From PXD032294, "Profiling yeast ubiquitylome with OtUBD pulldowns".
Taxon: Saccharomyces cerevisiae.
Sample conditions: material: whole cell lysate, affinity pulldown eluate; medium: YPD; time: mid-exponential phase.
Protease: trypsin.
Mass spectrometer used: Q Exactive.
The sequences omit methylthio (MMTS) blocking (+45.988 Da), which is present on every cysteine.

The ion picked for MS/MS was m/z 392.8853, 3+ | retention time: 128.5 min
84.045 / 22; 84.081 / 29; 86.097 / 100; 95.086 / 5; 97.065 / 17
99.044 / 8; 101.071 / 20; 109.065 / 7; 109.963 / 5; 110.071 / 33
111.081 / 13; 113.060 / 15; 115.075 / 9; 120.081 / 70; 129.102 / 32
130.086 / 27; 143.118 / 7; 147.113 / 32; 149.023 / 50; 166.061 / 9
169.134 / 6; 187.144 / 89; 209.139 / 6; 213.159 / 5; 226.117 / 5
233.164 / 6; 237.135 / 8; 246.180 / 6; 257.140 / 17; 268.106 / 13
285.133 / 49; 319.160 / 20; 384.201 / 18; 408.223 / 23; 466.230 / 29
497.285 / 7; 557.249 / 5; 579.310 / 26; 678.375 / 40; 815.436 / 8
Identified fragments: 147.113 -> y1 +K; 319.160 -> y3 +GD; 466.230 -> y4 +F; 579.310 -> y5 +L; 678.375 -> y6 +V; 815.436 -> y7 +H; 408.223 -> y7++; 129.102 -> y1-H2O; 130.086 -> y1-NH3; 187.144 -> a2; 209.139 -> int. HV-CO; 213.159 -> int. VL; 237.135 -> int. HV; 257.140 -> int. FH-CO; 285.133 -> int. FH; 384.201 -> int. FHV; 497.285 -> int. LFHV; 84.081 -> immonium K-NH3; 86.097 -> immonium L/I; 110.071 -> immonium H; 120.081 -> immonium F
Likeliest peptide: TLFHVLFGDK
Reliability: 99%
Alternatives: none in contention
Error: +0.1 ppm; Share of listed intensity explained: 75%; Cleavages seen: 6 of 9; Species: Saccharomyces cerevisiae; Neutral mass: 1175.634 Da